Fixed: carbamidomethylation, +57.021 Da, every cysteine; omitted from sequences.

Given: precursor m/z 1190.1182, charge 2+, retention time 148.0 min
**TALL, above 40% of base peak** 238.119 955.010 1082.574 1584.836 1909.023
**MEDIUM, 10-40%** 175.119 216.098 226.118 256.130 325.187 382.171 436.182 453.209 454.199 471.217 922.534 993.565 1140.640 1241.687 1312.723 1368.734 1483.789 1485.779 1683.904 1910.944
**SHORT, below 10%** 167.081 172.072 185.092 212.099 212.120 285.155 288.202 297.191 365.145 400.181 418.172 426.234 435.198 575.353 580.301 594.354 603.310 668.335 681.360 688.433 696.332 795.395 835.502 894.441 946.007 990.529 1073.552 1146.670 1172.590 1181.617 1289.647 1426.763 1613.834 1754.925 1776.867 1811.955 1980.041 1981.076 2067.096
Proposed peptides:
1. YPITQYQPVYFIADSFLSAR (prob. 0.25)
Peak annotations: [(1584.836, "b13"), (1485.779, "y13"), (175.119, "y1"), (795.395, "y7"), (1613.834, "y14"), (1289.647, "y11"), (1776.867, "y15"), (894.441, "b7"), (603.310, "b5")]

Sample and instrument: The sample under study is from Nematostella vectensis. Proteins were proteolysed with trypsin. Fragmentation was carried out by HCD, with Q Exactive as the instrument.